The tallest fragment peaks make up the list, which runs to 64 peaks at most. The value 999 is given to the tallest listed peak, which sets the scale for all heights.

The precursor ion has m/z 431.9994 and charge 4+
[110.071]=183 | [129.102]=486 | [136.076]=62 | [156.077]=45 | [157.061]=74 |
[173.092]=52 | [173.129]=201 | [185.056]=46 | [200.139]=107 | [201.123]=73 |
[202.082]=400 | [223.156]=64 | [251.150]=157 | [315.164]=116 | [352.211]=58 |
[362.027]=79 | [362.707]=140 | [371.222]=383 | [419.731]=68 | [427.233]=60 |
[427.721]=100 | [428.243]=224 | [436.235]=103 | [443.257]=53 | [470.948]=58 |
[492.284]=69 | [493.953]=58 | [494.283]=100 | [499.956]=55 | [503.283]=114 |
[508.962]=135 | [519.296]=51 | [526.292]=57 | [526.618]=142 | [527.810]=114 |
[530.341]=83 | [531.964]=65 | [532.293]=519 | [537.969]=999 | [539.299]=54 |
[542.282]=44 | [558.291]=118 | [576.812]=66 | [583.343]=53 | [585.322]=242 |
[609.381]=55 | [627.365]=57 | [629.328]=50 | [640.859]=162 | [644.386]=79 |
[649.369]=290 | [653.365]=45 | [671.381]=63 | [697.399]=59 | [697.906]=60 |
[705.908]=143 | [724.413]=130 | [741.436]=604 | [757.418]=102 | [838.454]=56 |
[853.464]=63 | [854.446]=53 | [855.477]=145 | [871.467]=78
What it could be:
* ISNLKDAKNPNLRKN (confidence 99%)
Modifications: none | Calculated monoisotopic mass: 1723.9693 Da | Cleavages seen: 11 of 14 | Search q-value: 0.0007 | Protein: Transcription elongation factor A protein 1 (TCEA1, P23193) | Species: Homo sapiens | Residues the ladder does not order: L12-N15
Identified fragments: 530.34 = y4, 644.39 = y5, 741.44 = y6, 371.22 = y6^2+, 855.48 = y7, 492.28 = y8^2+, 527.81 = y9^2+, 352.21 = y9^3+, 585.32 = y10^2+, 649.37 = y11^2+, 705.91 = y12^2+, 470.95 = y12^3+, 508.96 = y13^3+, 537.97 = y14^3+, 201.12 = b2, 315.16 = b3, 428.24 = b4, 671.38 = b6, 627.37 = y5-NH3, 724.41 = y6-NH3, 838.45 = y7-NH3, 419.73 = y7-NH3^2+, 519.30 = y9-NH3^2+, 576.81 = y10-NH3^2+, 640.86 = y11-NH3^2+, 697.40 = y12-NH3^2+, 653.37 = b6-H2O, 362.71 = b7-H2O^2+, 853.46 = b8-NH3, 532.29 = b10-H2O^2+, 173.13 = a2, 200.14 = internal AK, 202.08 = internal SN, 609.38 = internal PNLRK, 697.91 = y12-NH3^2+ 13C

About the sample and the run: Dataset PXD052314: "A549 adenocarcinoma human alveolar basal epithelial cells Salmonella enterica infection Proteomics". The study's record names Escherichia coli and Homo sapiens. Sample details: strain: A549; material: cells. A protease was not used on the sample before the peptides were measured. MS2 spectra: HCD, acquired on Orbitrap Exploris 480.